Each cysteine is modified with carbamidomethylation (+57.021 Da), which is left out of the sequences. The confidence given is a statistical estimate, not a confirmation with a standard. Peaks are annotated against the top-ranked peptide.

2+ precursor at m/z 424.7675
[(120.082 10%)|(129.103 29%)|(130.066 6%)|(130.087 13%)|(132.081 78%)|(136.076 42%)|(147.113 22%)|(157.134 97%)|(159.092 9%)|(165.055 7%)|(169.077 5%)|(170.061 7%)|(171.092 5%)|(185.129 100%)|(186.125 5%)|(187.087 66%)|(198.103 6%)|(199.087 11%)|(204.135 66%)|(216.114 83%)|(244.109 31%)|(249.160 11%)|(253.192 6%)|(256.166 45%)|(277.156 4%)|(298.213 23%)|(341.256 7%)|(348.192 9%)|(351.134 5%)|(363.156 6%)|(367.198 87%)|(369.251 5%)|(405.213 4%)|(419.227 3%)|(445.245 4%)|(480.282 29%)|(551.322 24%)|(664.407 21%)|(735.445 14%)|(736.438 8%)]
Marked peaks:
147.113 y1 +K
204.135 y2 +G
367.198 y3 +Y
480.282 y4 +L
551.322 y5 +A
664.407 y6 +L
735.445 y7 +A
185.129 b2 +IA
298.213 b3 +L
369.251 b4 +A
129.103 y1-H2O
130.087 y1-NH3
186.125 y2-H2O
157.134 a2
341.256 a4
249.160 int(LY-CO)
256.166 int(ALA)
277.156 int(LY)
348.192 int(ALY)
405.213 int(ALYG)
136.076 imm(Y)
Top candidate: IALALYGK
Match probability: 0.99
Other contenders: none in contention
Modifications: none | Precursor error: +4.4 ppm | Protein: Nucleotide sugar dehydrogenase (wbpA, A0A0B7GPC0) | Residues: 196-203 | Precursor neutral mass: 847.520 Da | Order not fixed by the main ion series: none

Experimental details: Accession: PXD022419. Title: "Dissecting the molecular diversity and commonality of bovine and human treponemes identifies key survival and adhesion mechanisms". Experimental condition: material: cell pellet. Protease used: trypsin. The experiment used Q Exactive as its mass spectrometer.